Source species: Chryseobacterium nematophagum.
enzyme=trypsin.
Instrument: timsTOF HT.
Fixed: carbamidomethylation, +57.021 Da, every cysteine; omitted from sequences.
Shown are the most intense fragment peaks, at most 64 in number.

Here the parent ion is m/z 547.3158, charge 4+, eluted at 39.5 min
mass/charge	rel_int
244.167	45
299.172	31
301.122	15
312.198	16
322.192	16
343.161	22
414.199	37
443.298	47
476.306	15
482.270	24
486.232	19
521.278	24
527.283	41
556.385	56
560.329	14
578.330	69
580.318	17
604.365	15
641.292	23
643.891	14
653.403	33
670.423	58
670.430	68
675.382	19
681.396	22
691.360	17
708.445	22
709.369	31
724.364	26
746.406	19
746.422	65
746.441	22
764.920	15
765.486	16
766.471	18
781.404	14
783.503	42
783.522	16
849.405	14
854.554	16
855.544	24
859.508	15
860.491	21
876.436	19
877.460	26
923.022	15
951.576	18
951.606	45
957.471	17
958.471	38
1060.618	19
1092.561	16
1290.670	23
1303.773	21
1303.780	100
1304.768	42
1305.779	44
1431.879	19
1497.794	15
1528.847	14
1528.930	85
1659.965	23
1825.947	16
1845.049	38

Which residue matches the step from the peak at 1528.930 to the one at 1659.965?
The gap amounts to 131.035; the matching residue is methionine (M) at residue mass 131.040.

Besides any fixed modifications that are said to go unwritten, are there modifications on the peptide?
No, none to report.

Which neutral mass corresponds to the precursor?
A neutral mass of 2185.234 Da follows from (m/z − 1.00728) × 4.

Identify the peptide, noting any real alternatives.
1. IDLNAMPKPGPTPAINIAKPK, 99%

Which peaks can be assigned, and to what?
1528.930 -> y15 | 578.330 -> internal PKPGPT | 670.423 -> y6 | 556.385 -> y5 | 443.298 -> y4 | 244.167 -> y2 | 951.606 -> y9 | 783.503 -> y7 | 527.283 -> b5 | 1845.049 -> y18 | 414.199 -> internal DLNA | 653.403 -> y6-NH3 | 299.172 -> internal LNA | 521.278 -> internal PGPTPA | 641.292 -> b6-NH3 | 1659.965 -> y16 | 343.161 -> internal DLN | 1303.773 -> y13 | 1431.879 -> y14 | 766.471 -> y7-NH3 | 854.554 -> y8 | 923.022 -> y18++ | 476.306 -> y9++

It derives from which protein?
Insulinase family protein (D1631_15240, A0A3M7TJA9), residues 23 to 43; it is shared, with other genes numbering 1.

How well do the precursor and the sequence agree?
The deviation from the calculated m/z of 547.3146 is +2.2 ppm.